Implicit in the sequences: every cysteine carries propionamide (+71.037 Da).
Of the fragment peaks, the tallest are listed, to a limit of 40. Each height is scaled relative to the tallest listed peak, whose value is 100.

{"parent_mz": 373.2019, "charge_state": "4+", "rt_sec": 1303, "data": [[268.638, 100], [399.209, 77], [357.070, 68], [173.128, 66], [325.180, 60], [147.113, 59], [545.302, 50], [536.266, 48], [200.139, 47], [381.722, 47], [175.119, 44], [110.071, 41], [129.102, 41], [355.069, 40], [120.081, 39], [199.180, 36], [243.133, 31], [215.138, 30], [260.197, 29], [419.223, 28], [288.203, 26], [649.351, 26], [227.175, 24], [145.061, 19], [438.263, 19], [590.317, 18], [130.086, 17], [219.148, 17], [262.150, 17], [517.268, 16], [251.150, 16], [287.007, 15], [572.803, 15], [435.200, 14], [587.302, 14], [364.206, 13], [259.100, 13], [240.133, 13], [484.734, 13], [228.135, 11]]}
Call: IESGGGNILIHHSR (confidence 0.99)
Modifications: none; Formula: C63H104N22O20; Calculated monoisotopic mass: 1488.7797 Da; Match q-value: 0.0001; Measured neutral mass: 1488.778 Da; Order taken from the database: I1-E2, S3-N7
Assigned peaks:
ion	m/z
y1+	175.119
y2+	262.150
y3+	399.209
y4+	536.266
y4++	268.638
y5+	649.351
y5++	325.180
y6++	381.722
y7++	438.263
b2+	243.133
a2+	215.138
int SG	145.061
int IL-CO	199.180
int NI-CO	200.139
int IL	227.175
int NI	228.135
int IH	251.150
imm H	110.071

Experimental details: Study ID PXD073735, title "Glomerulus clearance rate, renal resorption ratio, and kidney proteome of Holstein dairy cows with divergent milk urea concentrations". Sampled organism(s): Bos taurus. Recorded for this sample: strain: German Holstein; material: kidney cortex and medulla; medium: total mixed ration, 15% crude protein. Enzyme used for proteolysis: trypsin. Tandem mass spectra were obtained on Q Exactive HF.